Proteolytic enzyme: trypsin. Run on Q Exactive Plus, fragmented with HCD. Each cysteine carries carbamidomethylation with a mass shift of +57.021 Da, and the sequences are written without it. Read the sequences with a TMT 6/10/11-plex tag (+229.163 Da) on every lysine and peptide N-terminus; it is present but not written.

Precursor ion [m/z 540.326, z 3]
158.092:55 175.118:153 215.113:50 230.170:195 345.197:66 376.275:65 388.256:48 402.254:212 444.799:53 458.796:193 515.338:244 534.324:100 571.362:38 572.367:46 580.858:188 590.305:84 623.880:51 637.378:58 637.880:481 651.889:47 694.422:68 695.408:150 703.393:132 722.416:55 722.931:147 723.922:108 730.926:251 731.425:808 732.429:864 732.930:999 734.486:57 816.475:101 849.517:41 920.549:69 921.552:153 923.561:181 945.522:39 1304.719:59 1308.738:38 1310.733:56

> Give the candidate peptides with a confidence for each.
SKEILMNIGR (prob. 0.99)

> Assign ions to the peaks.
158.092 (y1-NH3) | 175.118 (y1) | 215.113 (y2-NH3) | 230.170 (intact tag) | 402.254 (b3 2+) | 458.796 (b4 2+) | 515.338 (b5 2+) | 534.324 (p-H2O 3+) | 580.858 (b6 2+) | 590.305 (y5) | 637.880 (b7 2+) | 651.889 (y9 2+) | 694.422 (b8 2+) | 703.393 (y6) | 722.931 (b9 2+) | 816.475 (y7) | 945.522 (y8)

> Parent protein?
Eukaryotic translation initiation factor 4E-like protein (CTHT_0058450, G0SCU4, Chaetomium thermophilum), residues 205 to 214.

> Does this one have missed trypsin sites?
The sequence shows 1: after K2.

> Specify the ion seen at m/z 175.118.
The m/z 175.118 peak is y1, meaning the last residue (R), charge 1+.